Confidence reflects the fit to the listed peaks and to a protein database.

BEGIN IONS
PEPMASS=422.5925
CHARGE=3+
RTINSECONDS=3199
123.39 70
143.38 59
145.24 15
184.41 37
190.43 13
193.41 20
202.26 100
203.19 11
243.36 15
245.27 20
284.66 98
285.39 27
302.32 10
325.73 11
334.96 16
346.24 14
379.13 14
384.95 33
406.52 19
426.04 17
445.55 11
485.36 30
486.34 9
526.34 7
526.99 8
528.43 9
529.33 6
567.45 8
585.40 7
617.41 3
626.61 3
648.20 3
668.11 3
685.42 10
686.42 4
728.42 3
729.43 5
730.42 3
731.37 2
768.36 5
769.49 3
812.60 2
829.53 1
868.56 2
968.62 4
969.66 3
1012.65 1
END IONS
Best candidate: IPRMRNLLPR
Estimated probability: 0.85
Next best: n/a
Molecular formula: C55H100N20O12S | Theoretical neutral mass: 1264.7550 Da | Precursor error: +0.5 ppm | Intensity explained: 13% | Backbone bonds with an ion: 3 of 9 | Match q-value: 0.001 | Taxon: Arabidopsis thaliana | Precursor neutral mass: 1264.756 Da | Residues whose order the peaks leave open: I1-P2, M4-L7, L8-R10
What each peak is:
b3^2+: 184.41
y3^2+: 193.41
y6^2+ or b6^2+: 384.95
y8^2+: 528.43

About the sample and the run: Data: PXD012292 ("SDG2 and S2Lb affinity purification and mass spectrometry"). The sample was sourced from Arabidopsis thaliana. Sample details: material: seedlings; time: 10 days old. Proteins were digested with trypsin. Acquired on Orbitrap Fusion. The fragment scans are low resolution (about ±0.5 m/z).